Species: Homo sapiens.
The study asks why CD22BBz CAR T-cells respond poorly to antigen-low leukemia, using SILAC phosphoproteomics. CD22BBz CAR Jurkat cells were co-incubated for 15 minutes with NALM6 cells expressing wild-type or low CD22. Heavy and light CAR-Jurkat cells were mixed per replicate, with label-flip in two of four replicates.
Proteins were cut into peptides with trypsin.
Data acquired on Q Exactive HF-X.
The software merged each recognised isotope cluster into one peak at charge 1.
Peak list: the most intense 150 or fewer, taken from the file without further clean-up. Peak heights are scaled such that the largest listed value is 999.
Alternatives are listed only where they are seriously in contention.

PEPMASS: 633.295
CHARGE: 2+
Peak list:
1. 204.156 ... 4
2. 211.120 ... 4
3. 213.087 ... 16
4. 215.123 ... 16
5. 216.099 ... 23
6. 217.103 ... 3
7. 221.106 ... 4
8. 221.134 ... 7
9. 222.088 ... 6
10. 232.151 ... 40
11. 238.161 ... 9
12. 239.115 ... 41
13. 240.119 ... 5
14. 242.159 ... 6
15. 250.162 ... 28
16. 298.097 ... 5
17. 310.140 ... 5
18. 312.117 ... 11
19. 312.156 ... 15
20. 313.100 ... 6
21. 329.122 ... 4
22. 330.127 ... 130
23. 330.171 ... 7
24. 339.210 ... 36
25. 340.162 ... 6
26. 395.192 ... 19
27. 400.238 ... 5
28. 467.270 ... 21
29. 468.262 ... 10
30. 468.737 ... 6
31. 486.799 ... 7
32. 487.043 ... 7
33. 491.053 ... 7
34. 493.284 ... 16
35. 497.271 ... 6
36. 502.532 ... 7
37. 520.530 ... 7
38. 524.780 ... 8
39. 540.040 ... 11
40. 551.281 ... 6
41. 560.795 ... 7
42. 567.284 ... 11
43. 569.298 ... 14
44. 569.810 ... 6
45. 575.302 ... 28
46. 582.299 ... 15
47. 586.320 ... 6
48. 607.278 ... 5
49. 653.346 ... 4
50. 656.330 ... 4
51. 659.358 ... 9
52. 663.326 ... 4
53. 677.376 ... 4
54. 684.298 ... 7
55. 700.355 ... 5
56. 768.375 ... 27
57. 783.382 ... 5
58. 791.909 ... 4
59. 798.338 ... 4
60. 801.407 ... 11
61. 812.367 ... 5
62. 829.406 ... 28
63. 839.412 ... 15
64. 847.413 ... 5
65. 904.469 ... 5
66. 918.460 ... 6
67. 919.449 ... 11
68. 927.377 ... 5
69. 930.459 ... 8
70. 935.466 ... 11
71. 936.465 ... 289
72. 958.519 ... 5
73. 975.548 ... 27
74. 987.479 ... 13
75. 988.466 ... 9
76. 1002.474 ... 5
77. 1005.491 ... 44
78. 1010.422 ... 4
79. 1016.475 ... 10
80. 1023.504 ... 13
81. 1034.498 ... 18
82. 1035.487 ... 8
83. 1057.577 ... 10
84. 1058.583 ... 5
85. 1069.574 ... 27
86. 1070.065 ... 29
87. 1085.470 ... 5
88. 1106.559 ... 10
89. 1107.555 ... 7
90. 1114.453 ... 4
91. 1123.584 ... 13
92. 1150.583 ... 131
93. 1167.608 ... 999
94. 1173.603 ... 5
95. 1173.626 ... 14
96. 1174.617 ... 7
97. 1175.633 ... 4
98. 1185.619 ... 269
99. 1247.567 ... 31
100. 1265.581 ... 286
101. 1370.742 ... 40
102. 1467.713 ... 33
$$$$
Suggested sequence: R(+6)S(ph)PAWNETGR(+6) (confidence 99%)
Formula: C37[13C]12H77N18O19P
Share of listed intensity explained: 31%
Bond coverage: 7 of 9
Source protein: Trinucleotide repeat-containing gene 6B protein (TNRC6B, Q9UPQ9)
Residues: 802-811
Fragment annotation:
y2+ 238.16
y3+ 339.21
y5+ 582.30
y6+ 768.38
y7+ 839.41
y8+ 936.47
y8++ 468.74
b2+ 330.13
b5+ 684.30
b6+ 798.34
b7+ 927.38
y2-NH3+ 221.13
y8-H2O+ 918.46
y9-H3PO4+ 1005.49
b2-H3PO4+ 232.15
b2-H2O+ 312.12
b2-NH3+ 313.10
b4-H3PO4+ 400.24
b5-H3PO4+ 586.32
b7-H3PO4+ 829.41
b8-H3PO4+ 930.46
b8-H2O+ 1010.42
b9-H3PO4+ 987.48
precursor+ 1265.58